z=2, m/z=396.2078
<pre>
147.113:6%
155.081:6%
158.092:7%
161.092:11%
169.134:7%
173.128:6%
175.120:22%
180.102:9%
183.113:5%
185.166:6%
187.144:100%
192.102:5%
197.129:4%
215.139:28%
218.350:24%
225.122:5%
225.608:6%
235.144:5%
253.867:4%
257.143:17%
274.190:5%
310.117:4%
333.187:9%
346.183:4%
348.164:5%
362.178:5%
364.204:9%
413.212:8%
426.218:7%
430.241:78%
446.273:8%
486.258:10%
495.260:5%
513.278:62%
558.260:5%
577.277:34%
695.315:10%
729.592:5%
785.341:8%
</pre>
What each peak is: 175.120 [y1 +R]; 333.187 [y3 +GT]; 430.241 [y4 +P]; 577.277 [y5 +M[Oxidation]]; 215.139 [b2 +TI]; 362.178 [b3 +M[Oxidation]]; 158.092 [y1-17]; 413.212 [y4-17]; 513.278 [y5-64]; 197.129 [b2-18]; 187.144 [a2]; 155.081 [int. PG]
Match: TIM[Oxidation]PGTR (confidence 80%); alternatively TLM[Oxidation]GPTR (confidence 15%)

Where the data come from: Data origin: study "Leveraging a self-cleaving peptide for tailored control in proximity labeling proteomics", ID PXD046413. Source species: Homo sapiens. Sample details: material: cells; extract: streptavidin pull-down of biotinylated proteins. Digestion of the proteins employed trypsin. These spectra were measured on Q Exactive HF. Fragment m/z values are singly charged equivalents where a charge could be assigned, and as recorded otherwise.